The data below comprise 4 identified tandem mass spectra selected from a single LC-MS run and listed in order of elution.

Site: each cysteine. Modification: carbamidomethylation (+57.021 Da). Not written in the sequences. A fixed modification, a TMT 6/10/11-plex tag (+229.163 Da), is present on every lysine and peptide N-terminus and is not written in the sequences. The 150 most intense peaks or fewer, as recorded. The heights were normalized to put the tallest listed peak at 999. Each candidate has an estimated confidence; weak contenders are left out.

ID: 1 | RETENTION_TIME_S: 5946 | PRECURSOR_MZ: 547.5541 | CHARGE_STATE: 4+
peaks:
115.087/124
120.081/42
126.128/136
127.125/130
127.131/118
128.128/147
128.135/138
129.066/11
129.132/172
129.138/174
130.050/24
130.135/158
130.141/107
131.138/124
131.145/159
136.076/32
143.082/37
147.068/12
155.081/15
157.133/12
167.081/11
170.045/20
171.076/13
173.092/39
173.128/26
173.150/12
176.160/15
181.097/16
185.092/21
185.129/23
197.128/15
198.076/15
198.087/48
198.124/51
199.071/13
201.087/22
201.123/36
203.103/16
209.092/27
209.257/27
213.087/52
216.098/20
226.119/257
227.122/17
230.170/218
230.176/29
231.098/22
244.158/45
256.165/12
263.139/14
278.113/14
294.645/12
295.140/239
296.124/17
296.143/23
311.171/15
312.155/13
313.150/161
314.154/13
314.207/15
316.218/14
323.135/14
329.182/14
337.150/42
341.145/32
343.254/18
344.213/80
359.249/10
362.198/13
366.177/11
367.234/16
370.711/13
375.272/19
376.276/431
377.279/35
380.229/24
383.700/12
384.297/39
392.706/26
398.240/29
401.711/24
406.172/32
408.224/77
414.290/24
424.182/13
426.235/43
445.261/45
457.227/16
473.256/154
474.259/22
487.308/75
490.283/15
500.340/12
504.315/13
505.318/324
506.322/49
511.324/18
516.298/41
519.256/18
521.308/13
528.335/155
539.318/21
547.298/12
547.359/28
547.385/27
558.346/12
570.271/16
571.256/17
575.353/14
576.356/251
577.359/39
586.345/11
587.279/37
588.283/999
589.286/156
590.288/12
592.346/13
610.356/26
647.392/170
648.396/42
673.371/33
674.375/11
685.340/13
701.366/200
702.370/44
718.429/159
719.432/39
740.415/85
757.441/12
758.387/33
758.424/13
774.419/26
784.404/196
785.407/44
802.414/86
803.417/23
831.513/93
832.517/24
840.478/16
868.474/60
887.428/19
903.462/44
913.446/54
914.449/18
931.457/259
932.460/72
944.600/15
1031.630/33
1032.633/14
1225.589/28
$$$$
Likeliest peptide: NEDITEPQSILAAAEK (almost certain)
Annotation:
- internal-AA-CO, 115.087
- reporter, 126.128
- reporter, 127.125
- reporter, 127.131
- reporter, 128.128
- reporter, 128.135
- reporter, 129.132
- reporter, 129.138
- reporter, 130.135
- reporter, 130.141
- reporter, 131.138
- reporter, 131.145
- internal-AA, 143.082
- internal-LA-CO, 157.133
- internal-AE-CO, 173.092
- internal-SI-CO, 173.128
- internal-LA, 185.129
- internal-QS-H2O, 198.087
- internal-PQ-CO, 198.124
- internal-AE, 201.087
- internal-SI, 201.123
- internal-TE-CO, 203.103
- internal-TE-H2O, 213.087
- internal-QS, 216.098
- internal-PQ, 226.119
- internal-PQ isotope, 227.122
- cleaved tag, 230.170
- internal-TE, 231.098
- y2-H2O++, 244.158
- internal-LAA, 256.165
- internal-PQS-H2O, 295.140
- internal-PQS-H2O isotope, 296.143
- internal-QSI-H2O, 311.171
- internal-PQS, 313.150
- internal-PQS isotope, 314.154
- internal-SIL, 314.207
- a1, 316.218
- internal-QSI, 329.182
- b1, 344.213
- y1-NH3, 359.249
- y1, 376.276
- y1 isotope, 377.279
- internal-PQSI, 426.235
- a2, 445.261
- b2, 473.256
- b2 isotope, 474.259
- y2-H2O, 487.308
- y2, 505.318
- y2 isotope, 506.322
- internal-PQSIL, 539.318
- y3-H2O, 558.346
- b3-H2O, 570.271
- b3-NH3, 571.256
- y3, 576.356
- y3 isotope, 577.359
- b3, 588.283
- b3 isotope, 589.286
- b3 2nd isotope, 590.288
- internal-PQSILA, 610.356
- y4, 647.392
- y4 isotope, 648.396
- a4, 673.371
- a4 isotope, 674.375
- b4, 701.366
- b4 isotope, 702.370
- y5, 718.429
- y5 isotope, 719.432
- a5, 774.419
- b5-H2O, 784.404
- b5-H2O isotope, 785.407
- b5, 802.414
- b5 isotope, 803.417
- y6, 831.513
- y6 isotope, 832.517
- a6, 903.462
- b6-H2O, 913.446
- b6-H2O isotope, 914.449
- b6, 931.457
- b6 isotope, 932.460
- y7, 944.600
- y8, 1031.630
- y8 isotope, 1032.633
- b9-H2O, 1225.589

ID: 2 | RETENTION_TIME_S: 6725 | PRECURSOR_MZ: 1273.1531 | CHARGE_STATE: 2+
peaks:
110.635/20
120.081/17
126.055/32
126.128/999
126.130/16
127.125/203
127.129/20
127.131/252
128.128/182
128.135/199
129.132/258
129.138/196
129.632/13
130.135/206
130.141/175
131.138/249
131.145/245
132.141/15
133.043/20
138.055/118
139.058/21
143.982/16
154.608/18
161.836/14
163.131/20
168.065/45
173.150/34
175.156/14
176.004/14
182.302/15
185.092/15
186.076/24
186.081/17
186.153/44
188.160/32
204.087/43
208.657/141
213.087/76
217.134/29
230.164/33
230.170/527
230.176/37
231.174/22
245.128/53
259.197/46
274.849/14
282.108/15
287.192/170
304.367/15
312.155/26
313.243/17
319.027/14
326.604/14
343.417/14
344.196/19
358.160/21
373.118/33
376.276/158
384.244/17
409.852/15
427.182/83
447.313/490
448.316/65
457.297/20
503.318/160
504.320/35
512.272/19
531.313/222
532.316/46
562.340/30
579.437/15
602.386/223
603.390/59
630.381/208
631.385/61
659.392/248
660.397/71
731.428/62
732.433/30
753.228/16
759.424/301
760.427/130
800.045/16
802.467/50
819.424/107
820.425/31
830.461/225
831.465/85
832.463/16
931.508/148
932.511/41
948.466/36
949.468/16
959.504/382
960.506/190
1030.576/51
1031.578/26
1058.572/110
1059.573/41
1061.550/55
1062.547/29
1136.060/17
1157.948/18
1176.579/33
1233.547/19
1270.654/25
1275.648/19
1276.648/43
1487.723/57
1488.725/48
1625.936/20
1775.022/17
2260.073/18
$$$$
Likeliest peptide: GPFVEAEVPDVDLECPDAK (almost certain)
Annotation:
- imm. F, 120.081
- reporter, 126.128
- reporter, 126.130
- reporter, 127.125
- reporter, 127.129
- reporter, 127.131
- reporter, 128.128
- reporter, 128.135
- reporter, 129.132
- reporter, 129.138
- reporter, 130.135
- reporter, 130.141
- reporter, 131.138
- reporter, 131.145
- reporter isotope, 132.141
- imm. C(cam), 133.043
- internal-PD-CO, 185.092
- internal-PD, 213.087
- internal-PF-CO, 217.134
- cleaved tag, 230.170
- cleaved tag isotope, 231.174
- internal-PF, 245.128
- a1, 259.197
- b1, 287.192
- internal-VPD, 312.155
- internal-PFV, 344.196
- internal-DLE, 358.160
- internal-CPD, 373.118
- y1, 376.276
- b2, 384.244
- internal-PDVD, 427.182
- y2, 447.313
- y2 isotope, 448.316
- a3, 503.318
- a3 isotope, 504.320
- b3, 531.313
- b3 isotope, 532.316
- y3, 562.340
- a4, 602.386
- a4 isotope, 603.390
- b4, 630.381
- b4 isotope, 631.385
- y4, 659.392
- y4 isotope, 660.397
- a5, 731.428
- a5 isotope, 732.433
- b5, 759.424
- b5 isotope, 760.427
- a6, 802.467
- y5, 819.424
- y5 isotope, 820.425
- b6, 830.461
- b6 isotope, 831.465
- b6 2nd isotope, 832.463
- a7, 931.508
- a7 isotope, 932.511
- y6, 948.466
- y6 isotope, 949.468
- b7, 959.504
- b7 isotope, 960.506
- a8, 1030.576
- a8 isotope, 1031.578
- b8, 1058.572
- b8 isotope, 1059.573
- y7, 1061.550
- y7 isotope, 1062.547
- y8, 1176.579
- b10, 1270.654
- y9, 1275.648
- y11, 1487.723
- y11 isotope, 1488.725

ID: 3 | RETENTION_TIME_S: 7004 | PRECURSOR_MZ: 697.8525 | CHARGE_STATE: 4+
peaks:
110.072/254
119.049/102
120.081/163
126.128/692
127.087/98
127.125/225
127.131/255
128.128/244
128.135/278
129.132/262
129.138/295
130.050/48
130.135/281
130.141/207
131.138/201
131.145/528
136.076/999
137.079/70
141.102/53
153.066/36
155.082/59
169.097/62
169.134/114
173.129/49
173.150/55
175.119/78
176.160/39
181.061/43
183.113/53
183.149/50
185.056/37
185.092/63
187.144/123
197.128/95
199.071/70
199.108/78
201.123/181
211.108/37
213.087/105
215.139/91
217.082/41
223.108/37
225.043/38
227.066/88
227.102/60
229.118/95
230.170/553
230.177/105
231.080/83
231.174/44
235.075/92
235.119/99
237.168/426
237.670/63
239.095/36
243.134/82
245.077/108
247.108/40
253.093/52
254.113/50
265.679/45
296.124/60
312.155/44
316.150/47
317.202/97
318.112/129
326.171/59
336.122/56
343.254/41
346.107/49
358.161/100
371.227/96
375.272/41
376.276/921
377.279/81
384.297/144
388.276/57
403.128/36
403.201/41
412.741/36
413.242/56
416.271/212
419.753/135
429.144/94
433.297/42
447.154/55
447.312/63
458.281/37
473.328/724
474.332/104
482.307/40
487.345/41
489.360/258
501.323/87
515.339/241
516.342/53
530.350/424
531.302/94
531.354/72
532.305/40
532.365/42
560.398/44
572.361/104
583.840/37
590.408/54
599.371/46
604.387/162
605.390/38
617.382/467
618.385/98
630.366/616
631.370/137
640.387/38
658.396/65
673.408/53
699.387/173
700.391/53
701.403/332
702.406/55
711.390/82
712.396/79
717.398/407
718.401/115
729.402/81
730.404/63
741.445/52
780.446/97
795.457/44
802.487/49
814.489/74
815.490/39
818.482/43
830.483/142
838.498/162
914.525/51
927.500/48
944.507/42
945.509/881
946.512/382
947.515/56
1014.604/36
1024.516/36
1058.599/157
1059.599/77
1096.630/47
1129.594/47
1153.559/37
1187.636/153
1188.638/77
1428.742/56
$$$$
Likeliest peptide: SVVDSLDIESM(+15.99)TIEDEYSGPK (almost certain)
Annotation:
- reporter, 126.128
- internal-GP-CO, 127.087
- reporter, 127.125
- reporter, 127.131
- reporter, 128.128
- reporter, 128.135
- reporter, 129.132
- reporter, 129.138
- reporter, 130.135
- reporter, 130.141
- reporter, 131.138
- reporter, 131.145
- imm. Y, 136.076
- imm. Y isotope, 137.079
- internal-GP, 155.082
- internal-SL-CO, 173.129
- internal-SL-H2O, 183.113
- internal-TI-CO, 187.144
- internal-TI-H2O, 197.128
- internal-ES-H2O, 199.071
- internal-SL, 201.123
- internal-TI, 215.139
- internal-ES, 217.082
- internal-ED-H2O, 227.066
- internal-LD, 229.118
- cleaved tag, 230.170
- cleaved tag isotope, 231.174
- internal-SM(+15.99), 235.075
- y2++, 237.168
- y2++ isotope, 237.670
- internal-IE, 243.134
- internal-ED, 245.077
- y3++, 265.679
- internal-DSL, 316.150
- b1, 317.202
- internal-SM(+15.99)T-H2O, 318.112
- internal-SM(+15.99)T, 336.122
- internal-DIE, 358.161
- y1, 376.276
- y1 isotope, 377.279
- a2, 388.276
- b2, 416.271
- y2, 473.328
- y2 isotope, 474.332
- a3, 487.345
- b3, 515.339
- b3 isotope, 516.342
- y3, 530.350
- y3 isotope, 531.354
- y4-H2O, 599.371
- y4, 617.382
- y4 isotope, 618.385
- b4, 630.366
- b4 isotope, 631.370
- b5, 717.398
- b5 isotope, 718.401
- y5, 780.446
- a6, 802.487
- b6, 830.483
- b7-H2O, 927.500
- b7, 945.509
- b7 isotope, 946.512
- b7 2nd isotope, 947.515
- y7, 1024.516
- b8, 1058.599
- b8 isotope, 1059.599
- y8, 1153.559
- b9, 1187.636
- b9 isotope, 1188.638

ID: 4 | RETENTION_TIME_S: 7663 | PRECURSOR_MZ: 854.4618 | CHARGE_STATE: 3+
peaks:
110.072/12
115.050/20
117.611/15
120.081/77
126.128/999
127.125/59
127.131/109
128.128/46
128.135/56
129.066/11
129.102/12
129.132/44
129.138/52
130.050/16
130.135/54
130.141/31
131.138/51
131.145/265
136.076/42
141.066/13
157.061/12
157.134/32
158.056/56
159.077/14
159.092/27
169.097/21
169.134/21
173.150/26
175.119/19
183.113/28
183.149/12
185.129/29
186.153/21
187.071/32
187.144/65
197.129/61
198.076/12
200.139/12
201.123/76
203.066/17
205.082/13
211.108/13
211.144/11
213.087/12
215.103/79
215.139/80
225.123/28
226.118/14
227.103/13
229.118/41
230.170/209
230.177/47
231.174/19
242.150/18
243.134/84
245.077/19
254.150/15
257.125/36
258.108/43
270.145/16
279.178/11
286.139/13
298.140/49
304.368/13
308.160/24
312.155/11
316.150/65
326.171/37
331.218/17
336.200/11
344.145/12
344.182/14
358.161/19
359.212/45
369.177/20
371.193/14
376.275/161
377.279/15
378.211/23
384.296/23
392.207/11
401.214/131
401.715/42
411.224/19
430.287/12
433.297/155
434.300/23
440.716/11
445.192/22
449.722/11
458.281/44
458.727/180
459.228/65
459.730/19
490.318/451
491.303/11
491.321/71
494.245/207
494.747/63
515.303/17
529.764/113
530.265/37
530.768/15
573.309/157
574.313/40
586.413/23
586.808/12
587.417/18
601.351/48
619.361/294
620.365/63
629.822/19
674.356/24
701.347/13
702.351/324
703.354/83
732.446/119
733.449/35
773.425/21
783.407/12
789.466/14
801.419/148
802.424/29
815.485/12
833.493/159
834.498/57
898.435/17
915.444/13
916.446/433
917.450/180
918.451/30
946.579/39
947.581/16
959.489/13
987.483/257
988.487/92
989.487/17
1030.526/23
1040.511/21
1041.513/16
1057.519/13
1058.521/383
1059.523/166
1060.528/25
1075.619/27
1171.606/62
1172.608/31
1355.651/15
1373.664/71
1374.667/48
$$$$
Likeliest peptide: EVDEVDAALSDLEITLEGGK (almost certain)
Annotation:
- internal-GG, 115.050
- reporter, 126.128
- reporter, 127.125
- reporter, 127.131
- reporter, 128.128
- reporter, 128.135
- reporter, 129.132
- reporter, 129.138
- reporter, 130.135
- reporter, 130.141
- reporter, 131.138
- reporter, 131.145
- internal-AL-CO, 157.134
- internal-DA-CO, 159.077
- internal-LS-H2O, 183.113
- internal-AL, 185.129
- internal-DA, 187.071
- internal-IT-CO, 187.144
- internal-IT-H2O, 197.129
- internal-LS, 201.123
- internal-SD, 203.066
- internal-EV-H2O, 211.108
- internal-VD, 215.103
- internal-IT, 215.139
- internal-LE-H2O, 225.123
- internal-EV, 229.118
- cleaved tag, 230.170
- cleaved tag isotope, 231.174
- internal-LE, 243.134
- internal-DE, 245.077
- internal-DAA, 258.108
- internal-VDA, 286.139
- internal-LSD-H2O, 298.140
- internal-LSD, 316.150
- internal-EIT-H2O, 326.171
- a1, 331.218
- internal-VDE, 344.145
- internal-EIT, 344.182
- internal-DLE, 358.161
- b1, 359.212
- internal-DAAL, 371.193
- y1, 376.275
- y1 isotope, 377.279
- a2, 430.287
- y2, 433.297
- y2 isotope, 434.300
- internal-SDLE, 445.192
- b2, 458.281
- y3, 490.318
- y3 isotope, 491.321
- b3, 573.309
- b3 isotope, 574.313
- y4-H2O, 601.351
- y4, 619.361
- y4 isotope, 620.365
- a4, 674.356
- b4, 702.351
- b4 isotope, 703.354
- y5, 732.446
- y5 isotope, 733.449
- a5, 773.425
- b5-H2O, 783.407
- b5, 801.419
- b5 isotope, 802.424
- y6-H2O, 815.485
- y6, 833.493
- y6 isotope, 834.498
- b6-H2O, 898.435
- b6, 916.446
- b6 isotope, 917.450
- b6 2nd isotope, 918.451
- y7, 946.579
- y7 isotope, 947.581
- a7, 959.489
- b7, 987.483
- b7 isotope, 988.487
- b7 2nd isotope, 989.487
- a8, 1030.526
- b8-H2O, 1040.511
- b8-H2O isotope, 1041.513
- b8, 1058.521
- b8 isotope, 1059.523
- b8 2nd isotope, 1060.528
- y8, 1075.619
- b9, 1171.606
- b9 isotope, 1172.608
- b11-H2O, 1355.651
- b11, 1373.664
- b11 isotope, 1374.667

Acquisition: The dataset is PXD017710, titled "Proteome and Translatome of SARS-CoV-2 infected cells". Sample organism: Homo sapiens. Conditions of this sample: run type: fraction series; material: cells; fraction: 3. The peptides result from digestion with trypsin. The peptide ions were fragmented by HCD; the mass spectrometer was Q Exactive HF.